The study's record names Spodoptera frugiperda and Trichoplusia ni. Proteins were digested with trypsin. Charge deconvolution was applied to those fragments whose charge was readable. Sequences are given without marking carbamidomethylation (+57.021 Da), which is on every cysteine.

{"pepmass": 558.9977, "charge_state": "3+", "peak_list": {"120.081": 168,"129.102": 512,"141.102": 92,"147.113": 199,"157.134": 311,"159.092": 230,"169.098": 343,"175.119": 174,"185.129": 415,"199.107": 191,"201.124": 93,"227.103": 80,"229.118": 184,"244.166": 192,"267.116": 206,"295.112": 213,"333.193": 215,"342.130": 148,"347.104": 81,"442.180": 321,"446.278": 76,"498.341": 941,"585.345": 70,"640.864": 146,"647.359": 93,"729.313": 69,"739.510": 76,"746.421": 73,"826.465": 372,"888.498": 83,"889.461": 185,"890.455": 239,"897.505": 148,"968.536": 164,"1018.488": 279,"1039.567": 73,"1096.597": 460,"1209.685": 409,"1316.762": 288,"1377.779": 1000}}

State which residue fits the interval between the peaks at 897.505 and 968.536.
The spacing comes out at 71.031. That corresponds to alanine (A), residue mass 71.037.

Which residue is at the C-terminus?
Lysine (K).

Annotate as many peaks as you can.
129.102 [y1-H2O], 141.102 [PA-CO internal], 147.113 [y1], 157.134 [a2], 169.098 [PA internal], 185.129 [b2], 199.107 [EP-CO internal], 227.103 [EP internal], 244.166 [y2], 342.130 [DEP internal], 640.864 [y13++], 826.465 [y7], 897.505 [y8], 968.536 [y9], 1096.597 [y11], 1209.685 [y12], 1377.779 [y14]

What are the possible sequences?
- ALIPAIGAAAPIKDEPK	almost certain

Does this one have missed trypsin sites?
Total missed: 1 (after K13).